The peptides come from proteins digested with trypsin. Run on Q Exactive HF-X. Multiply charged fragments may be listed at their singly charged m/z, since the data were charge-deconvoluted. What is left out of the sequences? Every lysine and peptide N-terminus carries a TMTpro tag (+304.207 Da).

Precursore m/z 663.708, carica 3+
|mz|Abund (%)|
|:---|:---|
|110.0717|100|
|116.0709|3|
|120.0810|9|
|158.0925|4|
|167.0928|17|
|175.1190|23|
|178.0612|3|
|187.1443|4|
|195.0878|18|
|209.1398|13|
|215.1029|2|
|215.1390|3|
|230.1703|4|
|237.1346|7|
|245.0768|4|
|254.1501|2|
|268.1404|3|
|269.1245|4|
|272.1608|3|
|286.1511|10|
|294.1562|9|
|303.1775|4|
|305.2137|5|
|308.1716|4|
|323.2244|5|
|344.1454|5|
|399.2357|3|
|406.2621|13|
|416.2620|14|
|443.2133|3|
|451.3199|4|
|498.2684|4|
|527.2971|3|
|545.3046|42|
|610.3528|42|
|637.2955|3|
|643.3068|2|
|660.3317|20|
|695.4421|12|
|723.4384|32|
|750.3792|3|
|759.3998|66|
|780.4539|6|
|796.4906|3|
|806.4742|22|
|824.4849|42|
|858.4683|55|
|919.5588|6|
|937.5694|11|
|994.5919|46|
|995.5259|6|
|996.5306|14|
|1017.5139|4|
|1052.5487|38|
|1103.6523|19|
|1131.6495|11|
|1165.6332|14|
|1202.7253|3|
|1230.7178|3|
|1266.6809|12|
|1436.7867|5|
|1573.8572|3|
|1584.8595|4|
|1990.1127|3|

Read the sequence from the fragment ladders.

The 3+ precursor at m/z 663.708 corresponds to a neutral mass of 1988.102 Da.

The y-ion series, read from the C-terminus, with a start of 19.018 (water plus a proton):
y1 175.1190: +156.1012 = R
y2 303.1775: +128.0585 = Q
y3 416.2620: +113.0845 = L/I
y4 545.3046: +129.0426 = E
y5 660.3317: +115.0271 = D
y6 759.3998: +99.0681 = V
y7 858.4683: +99.0685 = V
y8 995.5259: +137.0576 = H
y9 1052.5487: +57.0228 = G
y10 1165.6332: +113.0845 = L/I
y11 1266.6809: +101.0477 = T
y13 1436.7867: +170.1058 = a gap (could be A + V, or G + L/I, in either order)
MH+ - last y ion: 552.32 = a gap (could be F + T, after taking off the terminal +304.21, in either order)

Here is the b series, read from the N-terminus and starting from a proton (1.007):
b1 406.2621: +405.2548 = T with the terminal +304.21
b3 610.3528: +204.0907 = a gap (could be F + G, in either order)
b4 723.4384: +113.0856 = L/I
b5 824.4849: +101.0465 = T
b6 937.5694: +113.0845 = L/I
b7 994.5919: +57.0225 = G
b8 1131.6495: +137.0576 = H
b9 1230.7178: +99.0683 = V
b? 1573.8572: +343.1394 = a stretch of undetermined residues
The gap from the last b ion to the whole peptide (MH+, less water) is 397.24, which corresponds to a stretch of undetermined residues

The complement of y 1436.7867 lies 147.07 from b 406.2621: F
The complement of y 1436.7867 lies 57.02 from b 610.3528: G

Matched to TFGLTLGHVVDEIQR, 1988.102 Da calc. The steps do not tell L from I, so the letters chosen there are not shown by the ladders.

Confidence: 99%
Peak assignments:
110.0717 → immonium H
120.0810 → immonium F
158.0925 → y1-NH3
167.0928 → int GH-CO
175.1190 → y1
187.1443 → int LT-CO
195.0878 → int GH
209.1398 → int HV-CO
215.1029 → int VD
215.1390 → int LT
237.1346 → int HV
245.0768 → int DE
254.1501 → int GLT-H2O
272.1608 → int GLT
286.1511 → y2-NH3
294.1562 → int GHV
303.1775 → y2
305.2137 → tag ion
308.1716 → int LGH
344.1454 → int VDE
399.2357 → y3-NH3
406.2621 → b1
416.2620 → y3
443.2133 → int VVDE
498.2684 → y8++
527.2971 → y4-H2O
545.3046 → y4
610.3528 → b3
643.3068 → y5-NH3
660.3317 → y5
695.4421 → a4
723.4384 → b4
759.3998 → y6
796.4906 → a5
806.4742 → b5-H2O
824.4849 → b5
858.4683 → y7
919.5588 → b6-H2O
937.5694 → b6
994.5919 → b7
995.5259 → y8
1052.5487 → y9
1103.6523 → a8
1131.6495 → b8
1165.6332 → y10
1202.7253 → a9
1230.7178 → b9
1266.6809 → y11
1436.7867 → y13
1573.8572 → b12